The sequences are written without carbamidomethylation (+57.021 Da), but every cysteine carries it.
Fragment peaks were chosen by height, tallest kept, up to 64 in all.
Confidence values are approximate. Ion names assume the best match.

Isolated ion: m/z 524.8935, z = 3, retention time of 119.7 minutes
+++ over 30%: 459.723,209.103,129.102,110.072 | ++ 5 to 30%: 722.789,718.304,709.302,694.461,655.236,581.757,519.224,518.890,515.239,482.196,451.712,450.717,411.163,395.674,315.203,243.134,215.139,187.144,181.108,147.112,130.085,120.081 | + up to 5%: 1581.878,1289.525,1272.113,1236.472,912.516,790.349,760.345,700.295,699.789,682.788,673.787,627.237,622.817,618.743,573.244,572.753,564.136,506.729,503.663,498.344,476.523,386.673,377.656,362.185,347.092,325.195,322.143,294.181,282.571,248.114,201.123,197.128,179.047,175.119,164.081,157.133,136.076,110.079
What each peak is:
110.072 → Imm-H
120.081 → Imm-F
129.102 → y1-18
130.085 → y1-17
147.112 → y1
181.108 → a2
209.103 → b2
282.571 → b5^2
294.181 → y2
347.092 → b6^2
411.163 → b4
503.663 → b9-18^2
518.890 → prec-18^3
519.224 → prec-18^3 13C
564.136 → b5
572.753 → y10-18^2
573.244 → y10-17^2
581.757 → y10^2
673.787 → y12-18^2
682.788 → y12^2
709.302 → y13-18^2
718.304 → y13^2
Best candidate: HASDDEPFSALAFK with a calcium ion in place of two protons (+37.947 Da) (unlocalised) (prob. 90%)
Source protein: Elongation factor G (fusA, P0A6N0)
Protein's organism: Escherichia coli

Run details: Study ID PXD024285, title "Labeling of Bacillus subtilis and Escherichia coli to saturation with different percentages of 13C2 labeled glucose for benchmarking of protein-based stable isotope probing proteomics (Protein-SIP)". The study's record names Escherichia coli and Bacillus subtilis subsp. subtilis 6051-HGW. Proteins were proteolysed with trypsin. MS2 spectra: HCD, acquired on Q Exactive Plus.